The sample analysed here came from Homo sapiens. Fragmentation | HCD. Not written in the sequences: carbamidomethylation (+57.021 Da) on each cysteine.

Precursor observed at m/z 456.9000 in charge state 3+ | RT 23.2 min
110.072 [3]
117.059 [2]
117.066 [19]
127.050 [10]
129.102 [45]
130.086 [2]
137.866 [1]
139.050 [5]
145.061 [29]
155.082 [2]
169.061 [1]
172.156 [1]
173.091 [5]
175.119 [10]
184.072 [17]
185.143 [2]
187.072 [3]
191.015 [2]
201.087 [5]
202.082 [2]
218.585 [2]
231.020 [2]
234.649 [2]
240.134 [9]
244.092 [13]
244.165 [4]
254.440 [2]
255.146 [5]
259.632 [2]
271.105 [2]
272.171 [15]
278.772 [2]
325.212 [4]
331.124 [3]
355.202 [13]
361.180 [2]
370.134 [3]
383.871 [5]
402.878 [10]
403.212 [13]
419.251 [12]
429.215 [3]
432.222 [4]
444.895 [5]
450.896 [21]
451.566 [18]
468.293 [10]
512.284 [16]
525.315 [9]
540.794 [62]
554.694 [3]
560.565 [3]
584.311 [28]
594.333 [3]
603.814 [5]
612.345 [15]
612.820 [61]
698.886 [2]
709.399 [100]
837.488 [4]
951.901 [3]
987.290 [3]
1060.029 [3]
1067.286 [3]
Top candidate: GSGSGGEKPSGPVPR [99%]
Chemical formula: C56H93N19O21 | Theoretical neutral mass: 1367.6793 Da | Precursor error: -0.9 ppm | Bonds covered: 11 of 14 | Organism: Homo sapiens | Stretches of unproven order: G1-S2, G6-E7, P12-V13
Annotation: y7 = 709.40 | y11²⁺ = 540.79 | y13²⁺ = 612.82 | b2 = 145.06 | y12²⁺ = 584.31 | precursor-H2O³⁺ = 450.90 | a2 = 117.07 | b3-H2O = 184.07 | y10²⁺ = 512.28 | y6 = 612.35 | y2 = 272.17 | y7²⁺ = 355.20 | internal GGE = 244.09 | y8²⁺ = 419.25 | y4 = 468.29 | b2-H2O = 127.05 | y1 = 175.12 | y5 = 525.32 | y13-H2O²⁺ = 603.81 | y2-NH3 = 255.15 | y8 = 837.49 | y6-H2O = 594.33 | internal SGGE = 331.12 | internal GE = 187.07 | b3 = 202.08 | b4-H2O = 271.11 | y4²⁺ = 234.65 | internal GP = 155.08 | internal GE-H2O = 169.06